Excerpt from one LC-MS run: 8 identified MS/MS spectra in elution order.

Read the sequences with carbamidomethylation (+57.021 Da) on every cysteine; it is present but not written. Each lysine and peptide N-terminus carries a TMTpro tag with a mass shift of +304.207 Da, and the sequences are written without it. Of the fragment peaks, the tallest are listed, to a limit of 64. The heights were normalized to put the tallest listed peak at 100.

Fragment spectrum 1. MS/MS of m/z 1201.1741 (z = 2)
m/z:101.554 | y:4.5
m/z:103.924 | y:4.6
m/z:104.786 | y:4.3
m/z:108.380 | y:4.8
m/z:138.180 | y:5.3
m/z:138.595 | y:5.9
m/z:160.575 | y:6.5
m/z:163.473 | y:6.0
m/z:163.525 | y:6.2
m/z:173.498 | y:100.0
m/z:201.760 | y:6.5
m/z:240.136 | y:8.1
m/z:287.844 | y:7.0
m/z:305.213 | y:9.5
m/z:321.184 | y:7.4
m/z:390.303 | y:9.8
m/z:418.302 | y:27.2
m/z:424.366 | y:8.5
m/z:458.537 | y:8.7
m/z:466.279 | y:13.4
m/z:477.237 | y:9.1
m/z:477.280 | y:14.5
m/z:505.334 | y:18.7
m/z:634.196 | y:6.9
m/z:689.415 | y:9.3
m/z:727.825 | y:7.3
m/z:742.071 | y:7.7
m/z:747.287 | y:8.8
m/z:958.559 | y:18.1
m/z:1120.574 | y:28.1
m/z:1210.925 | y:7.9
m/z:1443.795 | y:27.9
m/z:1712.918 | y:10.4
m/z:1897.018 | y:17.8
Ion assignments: 466.279 [y4], 1120.574 [y11], 1443.795 [y14 +PIL], 1712.918 [y17 +PTA], 1897.018 [y19 +PS], 418.302 [b1 +L], 505.334 [b2 +S], 689.415 [b4 +PS], 958.559 [b7 +PTA], 390.303 [a1], 305.213 [whole tag]
Suggested sequence: LSPSPTAPILPSGPSTQPPPR (fairly confident, 90%)
Share of listed intensity explained: 43%; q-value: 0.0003

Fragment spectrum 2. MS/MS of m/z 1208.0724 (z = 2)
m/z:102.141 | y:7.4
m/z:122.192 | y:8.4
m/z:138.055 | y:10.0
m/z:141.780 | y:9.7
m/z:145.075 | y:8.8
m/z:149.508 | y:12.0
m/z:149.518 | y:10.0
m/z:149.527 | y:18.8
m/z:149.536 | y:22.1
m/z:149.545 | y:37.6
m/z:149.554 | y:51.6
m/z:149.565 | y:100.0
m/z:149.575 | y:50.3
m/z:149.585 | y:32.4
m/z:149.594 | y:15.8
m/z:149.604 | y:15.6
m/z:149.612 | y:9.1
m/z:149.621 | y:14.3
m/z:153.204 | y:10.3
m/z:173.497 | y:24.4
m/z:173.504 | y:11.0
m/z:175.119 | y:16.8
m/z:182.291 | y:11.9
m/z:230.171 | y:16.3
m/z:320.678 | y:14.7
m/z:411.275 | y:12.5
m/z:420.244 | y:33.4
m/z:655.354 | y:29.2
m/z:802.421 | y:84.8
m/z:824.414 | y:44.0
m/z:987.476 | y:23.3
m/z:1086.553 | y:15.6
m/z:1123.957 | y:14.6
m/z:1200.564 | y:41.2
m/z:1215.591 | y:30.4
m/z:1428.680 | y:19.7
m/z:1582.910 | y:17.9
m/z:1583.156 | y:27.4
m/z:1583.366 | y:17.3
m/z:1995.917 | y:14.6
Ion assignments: 175.119 [y1 +R], 655.354 [y6], 802.421 [y7 +F], 1200.564 [y11], 1428.680 [y13 +VE], 1995.917 [y17], 420.244 [b1 +D], 824.414 [b4 +FQE], 987.476 [b5 +Y], 1086.553 [b6 +V], 1215.591 [b7 +E]
Suggested sequence: DFQEYVEPGEDFPASPQR (fairly confident, 90%)
Share of listed intensity explained: 37%; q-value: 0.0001; Protein match: Cytoplasmic dynein 1 light intermediate chain 1 (Dync1li1, Q8R1Q8)

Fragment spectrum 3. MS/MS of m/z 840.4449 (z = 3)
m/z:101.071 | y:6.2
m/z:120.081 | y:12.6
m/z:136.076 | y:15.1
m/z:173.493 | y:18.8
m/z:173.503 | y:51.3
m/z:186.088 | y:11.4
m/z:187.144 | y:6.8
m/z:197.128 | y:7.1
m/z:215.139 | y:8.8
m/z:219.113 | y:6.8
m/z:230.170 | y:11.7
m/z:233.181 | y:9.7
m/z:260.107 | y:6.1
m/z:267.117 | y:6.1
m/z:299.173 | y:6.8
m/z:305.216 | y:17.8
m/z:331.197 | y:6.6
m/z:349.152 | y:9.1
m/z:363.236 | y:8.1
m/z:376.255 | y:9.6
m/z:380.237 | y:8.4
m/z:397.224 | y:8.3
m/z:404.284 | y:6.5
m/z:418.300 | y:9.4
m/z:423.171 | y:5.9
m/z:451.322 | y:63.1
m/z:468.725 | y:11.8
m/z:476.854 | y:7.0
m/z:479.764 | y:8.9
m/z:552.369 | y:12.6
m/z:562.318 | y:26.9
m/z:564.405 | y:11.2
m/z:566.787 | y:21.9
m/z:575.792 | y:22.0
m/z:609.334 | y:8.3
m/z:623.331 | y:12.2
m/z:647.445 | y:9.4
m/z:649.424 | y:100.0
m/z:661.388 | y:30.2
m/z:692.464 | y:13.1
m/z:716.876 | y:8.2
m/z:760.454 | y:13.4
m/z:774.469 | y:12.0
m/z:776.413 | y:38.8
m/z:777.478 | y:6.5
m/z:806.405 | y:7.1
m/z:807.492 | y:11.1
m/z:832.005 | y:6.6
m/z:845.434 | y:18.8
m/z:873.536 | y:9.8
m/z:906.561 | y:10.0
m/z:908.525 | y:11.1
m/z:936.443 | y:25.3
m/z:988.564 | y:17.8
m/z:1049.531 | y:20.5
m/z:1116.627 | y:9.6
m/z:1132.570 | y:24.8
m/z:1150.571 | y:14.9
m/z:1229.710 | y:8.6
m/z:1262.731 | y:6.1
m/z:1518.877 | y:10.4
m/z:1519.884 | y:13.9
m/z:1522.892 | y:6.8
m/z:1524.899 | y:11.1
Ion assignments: 451.322 [y1 +K], 552.369 [y2 +T], 649.424 [y3 +P], 777.478 [y4 +Q], 908.525 [y5 +M], 376.255 [b1 +A], 562.318 [b3 +AD], 661.388 [b4 +V], 776.413 [b5 +D], 936.443 [b6 +C], 1049.531 [b7 +L], 1150.571 [b8 +T], 760.454 [y4-NH3], 380.237 [y4-H2O^2], 1132.570 [b8-H2O], 186.088 [internal GQ], 187.144 [internal LT-CO], 197.128 [internal LT-H2O], 215.139 [internal LT], 260.107 [internal MQ], 299.173 [internal LGQ], 349.152 [internal GQY], 423.171 [internal QYM], 101.071 [Imm-Q], 136.076 [Imm-Y], 305.216 [whole tag]
Suggested sequence: AADVDCLTLGQYMQPTK (confident, 99%)
Share of listed intensity explained: 53%; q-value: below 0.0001; Protein match: Lipoyl synthase, mitochondrial (Lias, Q99M04)

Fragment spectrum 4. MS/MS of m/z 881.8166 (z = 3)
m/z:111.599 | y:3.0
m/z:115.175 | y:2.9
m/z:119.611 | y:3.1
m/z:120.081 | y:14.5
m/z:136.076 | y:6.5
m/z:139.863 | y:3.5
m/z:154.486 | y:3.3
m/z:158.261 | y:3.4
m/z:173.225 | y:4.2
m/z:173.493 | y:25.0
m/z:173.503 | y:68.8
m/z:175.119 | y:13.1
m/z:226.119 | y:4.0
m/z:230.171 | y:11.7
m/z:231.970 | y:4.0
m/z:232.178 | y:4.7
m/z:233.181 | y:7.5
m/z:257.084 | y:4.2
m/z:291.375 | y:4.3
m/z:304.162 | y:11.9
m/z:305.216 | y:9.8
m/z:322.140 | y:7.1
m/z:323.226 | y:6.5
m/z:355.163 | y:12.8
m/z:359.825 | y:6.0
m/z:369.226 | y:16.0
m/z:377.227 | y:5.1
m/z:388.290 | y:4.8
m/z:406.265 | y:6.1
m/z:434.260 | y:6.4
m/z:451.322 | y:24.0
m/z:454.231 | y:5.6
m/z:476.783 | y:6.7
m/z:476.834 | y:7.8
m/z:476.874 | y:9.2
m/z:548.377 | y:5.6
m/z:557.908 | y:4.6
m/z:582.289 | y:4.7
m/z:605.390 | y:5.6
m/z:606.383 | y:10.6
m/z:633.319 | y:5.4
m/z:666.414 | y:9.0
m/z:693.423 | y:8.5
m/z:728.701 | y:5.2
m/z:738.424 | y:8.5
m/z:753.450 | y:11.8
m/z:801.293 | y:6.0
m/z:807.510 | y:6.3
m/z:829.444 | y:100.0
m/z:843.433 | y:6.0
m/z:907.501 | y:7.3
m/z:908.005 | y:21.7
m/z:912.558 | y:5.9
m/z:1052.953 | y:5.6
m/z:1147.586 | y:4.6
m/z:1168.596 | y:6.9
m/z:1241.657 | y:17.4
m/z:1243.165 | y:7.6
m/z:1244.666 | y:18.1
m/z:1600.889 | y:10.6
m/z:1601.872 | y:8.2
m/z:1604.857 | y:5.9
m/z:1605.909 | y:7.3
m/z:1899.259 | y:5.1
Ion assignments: 175.119 [y1 +R], 304.162 [y2 +E], 633.319 [y5 +SIE], 829.444 [y7 +PV], 738.424 [y10^2 +VKD], 406.265 [b1 +T], 606.383 [b3 +SI], 753.450 [b4 +F], 1168.596 [b7 +WND], 908.005 [b10^2 +VKD], 120.081 [Imm-F], 305.216 [whole tag]
Suggested sequence: TSIFWNDVKDPVSIEER (confident, 99%)
Share of listed intensity explained: 33%; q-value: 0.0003; Protein match: Eukaryotic translation initiation factor 3 subunit B (Eif3b, Q8JZQ9)

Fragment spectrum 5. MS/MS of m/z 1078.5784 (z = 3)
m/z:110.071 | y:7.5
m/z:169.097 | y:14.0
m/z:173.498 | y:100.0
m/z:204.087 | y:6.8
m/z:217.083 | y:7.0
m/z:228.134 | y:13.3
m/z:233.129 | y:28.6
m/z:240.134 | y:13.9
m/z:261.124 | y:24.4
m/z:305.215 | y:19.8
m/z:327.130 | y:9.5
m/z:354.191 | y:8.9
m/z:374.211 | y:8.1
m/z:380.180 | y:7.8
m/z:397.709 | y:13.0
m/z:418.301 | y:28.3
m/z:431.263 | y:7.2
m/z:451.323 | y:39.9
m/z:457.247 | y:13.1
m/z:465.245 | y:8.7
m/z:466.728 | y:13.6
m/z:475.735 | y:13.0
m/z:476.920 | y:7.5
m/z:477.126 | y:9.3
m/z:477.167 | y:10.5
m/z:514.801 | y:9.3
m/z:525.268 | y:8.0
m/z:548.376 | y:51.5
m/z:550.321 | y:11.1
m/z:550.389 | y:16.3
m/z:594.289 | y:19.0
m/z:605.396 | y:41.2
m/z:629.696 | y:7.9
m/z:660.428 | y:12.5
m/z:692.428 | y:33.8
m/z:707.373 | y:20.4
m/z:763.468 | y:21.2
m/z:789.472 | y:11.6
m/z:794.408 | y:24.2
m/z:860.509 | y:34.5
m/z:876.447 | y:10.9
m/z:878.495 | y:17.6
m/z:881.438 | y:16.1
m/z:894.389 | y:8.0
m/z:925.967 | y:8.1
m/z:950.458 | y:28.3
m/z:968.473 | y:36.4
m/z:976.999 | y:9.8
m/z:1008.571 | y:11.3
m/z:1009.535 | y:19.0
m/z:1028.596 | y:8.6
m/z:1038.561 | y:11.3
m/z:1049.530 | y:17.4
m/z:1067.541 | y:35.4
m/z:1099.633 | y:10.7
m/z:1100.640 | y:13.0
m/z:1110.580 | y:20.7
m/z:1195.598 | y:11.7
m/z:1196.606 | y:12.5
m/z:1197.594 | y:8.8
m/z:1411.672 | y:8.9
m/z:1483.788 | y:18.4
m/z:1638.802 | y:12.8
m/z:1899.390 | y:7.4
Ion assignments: 451.323 [y1 +K], 550.389 [y2 +V], 1038.561 [y6], 418.301 [b1 +I], 660.428 [b3 +IE], 789.472 [b4 +E], 860.509 [b5 +A], 1028.596 [b7 +PA], 1099.633 [b8 +A], 110.071 [Imm-H], 305.215 [whole tag], 1100.640 [b8 M+1]
Suggested sequence: IIEEAPAAIATPAVFEHMEQCAVK (fairly confident, 90%)
Share of listed intensity explained: 19%; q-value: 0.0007; Protein match: Acetyl-CoA carboxylase 1 (Acaca, Q5SWU9)
Looks chimeric with: CELSSSVQTDINLPYLTMDASGPK (3+), giving 548.376 [y2], 594.289 [b2], 605.396 [y3], 692.428 [y4], 707.373 [b3], 763.468 [y5], 794.408 [b4], 878.495 [y6], 881.438 [b5], 968.473 [b6], 1009.535 [y7], 1067.541 [b7], 1110.580 [y8], 1195.598 [b8], 1411.672 [b10], 1483.788 [y11], 1638.802 [b12]

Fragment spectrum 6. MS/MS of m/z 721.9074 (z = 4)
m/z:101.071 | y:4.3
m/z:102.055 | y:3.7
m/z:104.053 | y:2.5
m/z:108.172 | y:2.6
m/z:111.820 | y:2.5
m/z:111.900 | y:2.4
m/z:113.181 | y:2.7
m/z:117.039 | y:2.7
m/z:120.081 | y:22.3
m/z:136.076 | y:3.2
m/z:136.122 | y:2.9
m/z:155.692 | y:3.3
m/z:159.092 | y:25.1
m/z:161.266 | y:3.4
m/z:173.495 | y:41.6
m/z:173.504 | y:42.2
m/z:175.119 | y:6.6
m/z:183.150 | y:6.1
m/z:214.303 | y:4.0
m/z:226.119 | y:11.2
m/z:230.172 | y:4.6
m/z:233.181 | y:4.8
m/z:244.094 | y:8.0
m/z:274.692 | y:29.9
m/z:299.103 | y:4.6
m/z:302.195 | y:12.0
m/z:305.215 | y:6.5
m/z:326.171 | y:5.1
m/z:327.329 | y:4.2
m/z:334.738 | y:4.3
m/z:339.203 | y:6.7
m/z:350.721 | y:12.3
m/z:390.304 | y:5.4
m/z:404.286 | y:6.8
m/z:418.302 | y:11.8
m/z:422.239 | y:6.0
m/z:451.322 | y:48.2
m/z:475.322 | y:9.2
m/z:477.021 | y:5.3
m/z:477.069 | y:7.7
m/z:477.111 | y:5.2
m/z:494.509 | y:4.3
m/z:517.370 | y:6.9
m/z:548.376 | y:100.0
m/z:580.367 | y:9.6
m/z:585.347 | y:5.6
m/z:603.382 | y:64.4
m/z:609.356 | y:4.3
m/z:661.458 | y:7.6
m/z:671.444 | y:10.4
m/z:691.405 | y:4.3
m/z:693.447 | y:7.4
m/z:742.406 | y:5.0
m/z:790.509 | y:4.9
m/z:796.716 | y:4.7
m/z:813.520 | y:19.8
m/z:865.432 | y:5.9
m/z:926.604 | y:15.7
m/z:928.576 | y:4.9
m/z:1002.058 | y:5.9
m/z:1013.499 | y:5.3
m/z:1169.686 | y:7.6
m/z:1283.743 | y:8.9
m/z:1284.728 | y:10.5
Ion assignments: 451.322 [y1 +K], 548.376 [y2 +P], 274.692 [y2^2], 661.458 [y3 +I], 790.509 [y4 +E], 418.302 [b1 +L], 475.322 [b2 +G], 603.382 [b3 +Q], 813.520 [b5 +PL], 926.604 [b6 +L], 1169.686 [b8 +NE], 1283.743 [b9 +N], 390.304 [a1], 226.119 [internal QP], 244.094 [internal NE], 339.203 [internal QPL], 101.071 [Imm-Q], 102.055 [Imm-E], 159.092 [Imm-W], 305.215 [whole tag]
Suggested sequence: LGQPLLNENPQLTEGWEIPK (confident, 99%)
Share of listed intensity explained: 55%; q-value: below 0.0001; Protein match: Zinc finger CCHC domain-containing protein 8 (Zcchc8, Q9CYA6)

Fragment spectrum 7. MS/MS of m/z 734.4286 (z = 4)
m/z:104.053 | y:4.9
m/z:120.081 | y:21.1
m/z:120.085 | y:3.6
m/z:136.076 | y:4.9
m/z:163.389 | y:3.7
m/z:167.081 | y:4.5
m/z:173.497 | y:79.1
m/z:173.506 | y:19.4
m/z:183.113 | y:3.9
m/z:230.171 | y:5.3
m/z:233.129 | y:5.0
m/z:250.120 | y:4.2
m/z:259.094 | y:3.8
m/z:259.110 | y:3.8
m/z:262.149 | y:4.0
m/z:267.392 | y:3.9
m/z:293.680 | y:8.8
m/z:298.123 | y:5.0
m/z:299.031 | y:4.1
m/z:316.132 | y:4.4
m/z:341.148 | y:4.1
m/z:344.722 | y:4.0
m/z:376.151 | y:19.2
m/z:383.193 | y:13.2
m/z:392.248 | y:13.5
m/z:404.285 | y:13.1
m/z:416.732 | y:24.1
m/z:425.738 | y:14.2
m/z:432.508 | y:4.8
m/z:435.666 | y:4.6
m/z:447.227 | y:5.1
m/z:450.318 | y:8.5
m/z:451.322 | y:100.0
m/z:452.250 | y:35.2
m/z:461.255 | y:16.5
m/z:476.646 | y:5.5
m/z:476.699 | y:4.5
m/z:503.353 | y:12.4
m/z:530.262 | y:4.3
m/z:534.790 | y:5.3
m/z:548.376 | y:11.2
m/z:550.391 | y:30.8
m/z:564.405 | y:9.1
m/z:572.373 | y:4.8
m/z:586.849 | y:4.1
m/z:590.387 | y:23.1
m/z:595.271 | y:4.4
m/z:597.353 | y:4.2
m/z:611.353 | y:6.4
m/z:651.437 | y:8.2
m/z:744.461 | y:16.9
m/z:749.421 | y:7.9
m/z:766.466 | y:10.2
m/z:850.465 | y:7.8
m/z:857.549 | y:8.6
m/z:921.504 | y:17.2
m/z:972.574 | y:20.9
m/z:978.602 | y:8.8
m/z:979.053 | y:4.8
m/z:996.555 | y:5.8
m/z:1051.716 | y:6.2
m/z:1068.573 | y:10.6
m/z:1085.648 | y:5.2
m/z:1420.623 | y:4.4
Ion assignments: 451.322 [y1 +K], 550.391 [y2 +V], 978.602 [y6], 404.285 [b1 +V], 503.353 [b2 +V], 590.387 [b3 +S], 744.461 [b5 +PG], 857.549 [b6 +I], 972.574 [b7 +D], 1085.648 [b8 +L], 572.373 [b3-H2O], 298.123 [internal PSM-H2O], 316.132 [internal PSM], 383.193 [internal PGID], 104.053 [Imm-M]
Suggested sequence: VVSPGIDLSGLTLQSNAPSMLVK (fairly confident, 90%)
Share of listed intensity explained: 36%; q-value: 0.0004; Protein match: Mothers against decapentaplegic homolog 4 (Smad4, P97471)
Looks chimeric with: SPPYTAFLGNLPYDVTEDSIK (4+), giving 564.405 [y2], 651.437 [y3], 749.421 [b4], 766.466 [y4], 850.465 [b5], 921.504 [b6], 996.555 [y6], 1068.573 [b7]

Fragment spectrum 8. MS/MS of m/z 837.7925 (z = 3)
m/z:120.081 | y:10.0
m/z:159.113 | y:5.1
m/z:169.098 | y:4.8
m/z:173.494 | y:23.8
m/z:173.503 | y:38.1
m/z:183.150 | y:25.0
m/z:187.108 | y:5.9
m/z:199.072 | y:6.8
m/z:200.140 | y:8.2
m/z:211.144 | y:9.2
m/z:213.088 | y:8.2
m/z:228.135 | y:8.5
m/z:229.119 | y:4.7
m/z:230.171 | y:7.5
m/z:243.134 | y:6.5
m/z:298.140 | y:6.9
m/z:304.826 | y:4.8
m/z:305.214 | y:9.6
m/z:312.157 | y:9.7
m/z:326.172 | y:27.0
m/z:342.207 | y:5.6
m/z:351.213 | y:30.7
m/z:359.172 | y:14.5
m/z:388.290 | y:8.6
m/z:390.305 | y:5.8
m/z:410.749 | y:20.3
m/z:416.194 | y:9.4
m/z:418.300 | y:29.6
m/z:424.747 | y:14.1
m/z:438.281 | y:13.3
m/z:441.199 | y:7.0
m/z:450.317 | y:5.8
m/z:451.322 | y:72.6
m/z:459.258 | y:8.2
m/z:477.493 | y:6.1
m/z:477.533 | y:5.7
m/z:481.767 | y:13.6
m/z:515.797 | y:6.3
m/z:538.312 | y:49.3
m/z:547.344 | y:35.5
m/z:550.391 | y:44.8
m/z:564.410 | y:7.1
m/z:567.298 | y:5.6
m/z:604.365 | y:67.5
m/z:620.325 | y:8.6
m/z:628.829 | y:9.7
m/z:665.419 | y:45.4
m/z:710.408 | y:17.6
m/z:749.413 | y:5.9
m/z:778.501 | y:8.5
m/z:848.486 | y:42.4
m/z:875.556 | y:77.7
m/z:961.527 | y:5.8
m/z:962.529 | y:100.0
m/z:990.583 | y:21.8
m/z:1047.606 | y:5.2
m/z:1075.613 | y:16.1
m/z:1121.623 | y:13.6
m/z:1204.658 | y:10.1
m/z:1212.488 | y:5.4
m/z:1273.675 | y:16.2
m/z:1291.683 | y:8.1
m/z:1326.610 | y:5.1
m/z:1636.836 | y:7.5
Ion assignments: 451.322 [y1 +K], 550.391 [y2 +V], 665.419 [y3 +D], 778.501 [y4 +I], 875.556 [y5 +P], 438.281 [y5^2], 990.583 [y6 +D], 1121.623 [y7 +M], 418.300 [b1 +L], 547.344 [b2 +E], 604.365 [b3 +G], 848.486 [b5 +PF], 962.529 [b6 +N], 1075.613 [b7 +I], 1204.658 [b8 +E], 1291.683 [b9 +S], 1636.836 [b12 +VMD], 1273.675 [b9-H2O], 390.305 [a1], 159.113 [internal SV-CO], 169.098 [internal SV-H2O], 183.150 [internal PI-CO], 187.108 [internal SV], 200.140 [internal NI-CO], 211.144 [internal PI], 213.088 [internal DP], 228.135 [internal NI], 229.119 [internal ID], 243.134 [internal IE], 326.172 [internal DPI], 359.172 [internal PFN], 416.194 [internal GPFN], 441.199 [internal DPID], 120.081 [Imm-F], 305.214 [whole tag]
Suggested sequence: LEGPFNIESVMDPIDVK (confident, 99%)
Share of listed intensity explained: 70%; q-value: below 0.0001

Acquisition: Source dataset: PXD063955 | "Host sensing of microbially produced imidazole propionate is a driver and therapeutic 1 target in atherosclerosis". Taxon: Mus musculus. Cells lysed in 2% SDS/TCEP buffer with protease and phosphatase inhibitors, boiled, clarified; protein digested and analysed by LC-MS/MS on an Orbitrap Fusion, likely isobaric-labelled multiplexes with peptide fractions. Protease: trypsin. Tandem mass spectra were obtained on Orbitrap Fusion by means of HCD fragmentation.